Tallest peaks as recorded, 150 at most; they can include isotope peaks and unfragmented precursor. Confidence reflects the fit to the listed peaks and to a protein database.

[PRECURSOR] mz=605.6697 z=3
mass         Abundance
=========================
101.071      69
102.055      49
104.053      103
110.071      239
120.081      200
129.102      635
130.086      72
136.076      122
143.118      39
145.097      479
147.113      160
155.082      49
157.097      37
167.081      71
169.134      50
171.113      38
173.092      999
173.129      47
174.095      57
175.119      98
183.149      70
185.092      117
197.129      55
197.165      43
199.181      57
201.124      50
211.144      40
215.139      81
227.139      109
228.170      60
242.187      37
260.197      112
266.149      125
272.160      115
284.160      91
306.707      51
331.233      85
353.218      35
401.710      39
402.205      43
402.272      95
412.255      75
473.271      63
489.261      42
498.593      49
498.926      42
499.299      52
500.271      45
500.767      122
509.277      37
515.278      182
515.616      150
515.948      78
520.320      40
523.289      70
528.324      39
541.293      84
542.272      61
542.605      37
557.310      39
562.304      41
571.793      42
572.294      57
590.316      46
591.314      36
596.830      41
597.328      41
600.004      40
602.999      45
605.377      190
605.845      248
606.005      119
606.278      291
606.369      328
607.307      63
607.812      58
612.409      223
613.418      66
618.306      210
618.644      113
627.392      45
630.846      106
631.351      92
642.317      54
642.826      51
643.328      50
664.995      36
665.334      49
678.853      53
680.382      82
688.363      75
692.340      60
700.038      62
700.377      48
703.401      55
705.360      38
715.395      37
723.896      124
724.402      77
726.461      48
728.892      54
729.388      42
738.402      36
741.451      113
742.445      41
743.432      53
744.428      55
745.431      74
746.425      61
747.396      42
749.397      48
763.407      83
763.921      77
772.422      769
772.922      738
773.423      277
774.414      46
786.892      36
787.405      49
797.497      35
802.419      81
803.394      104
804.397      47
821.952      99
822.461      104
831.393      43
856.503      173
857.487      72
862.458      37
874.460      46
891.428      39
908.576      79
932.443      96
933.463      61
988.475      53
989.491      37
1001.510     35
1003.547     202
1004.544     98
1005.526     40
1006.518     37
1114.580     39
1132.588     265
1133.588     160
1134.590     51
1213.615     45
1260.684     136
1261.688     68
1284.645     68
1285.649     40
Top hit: TAVPSVKEFDEPLAALK
Estimated confidence: secure, 99%
Theoretical neutral mass: 1813.9826 Da; Cleavages seen: 13 of 16; From protein: Redoxin domain protein (Amuc_2173, B2UPV2); Protein positions: 247-263; Protein's organism: Akkermansia muciniphila; Observed mass: 1813.987 Da; Order taken from the database: T1-A2, F9-D10, P12-L13
Peak identities: 102.055 -> imm(E), 120.081 -> imm(F), 129.102 -> y1-18, 130.086 -> y1-17, 143.118 -> internal AV-28, 145.097 -> a2, 147.113 -> y1, 155.082 -> b2-18, 157.097 -> internal PS-28, 167.081 -> internal PS-18, 169.134 -> internal VP-28, 171.113 -> internal AV, 173.092 -> b2, 174.095 -> b2 iso1, 183.149 -> internal PL-28, 185.092 -> internal PS, 197.129 -> internal VP, 211.144 -> internal PL, 228.170 -> internal VK, 242.187 -> y2-18, 260.197 -> y2, 266.149 -> internal VPS-18, 272.160 -> b3, 284.160 -> internal VPS, 306.707 -> y6^2+, 331.233 -> y3, 353.218 -> internal PLAA, 402.272 -> y4, 412.255 -> internal PSVK, 612.409 -> y6, 630.846 -> y11^2+, 631.351 -> y11^2+ iso1, 642.317 -> b12-17^2+, 680.382 -> y12^2+, 688.363 -> internal PSVKEF, 723.896 -> y13^2+, 724.402 -> y13^2+ iso1, 741.451 -> y7, 772.422 -> y14^2+, 772.922 -> y14^2+ iso1, 773.423 -> y14^2+ iso2, 821.952 -> y15^2+, 822.461 -> y15^2+ iso1, 1003.547 -> y9, 1004.544 -> y9 iso1, 1114.580 -> y10-18, 1132.588 -> y10, 1133.588 -> y10 iso1, 1134.590 -> y10 iso2, 1260.684 -> y11, 1261.688 -> y11 iso1

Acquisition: organism=Akkermansia muciniphila ATCC BAA-835. Experimental condition: strain: MucT (ATCC BAA-835); material: cells; medium: basal medium; treatment: vehicle control; time: 21 h. Proteolysis: trypsin. The fragmentation method was HCD, and the measurements were made on Orbitrap Exploris 480.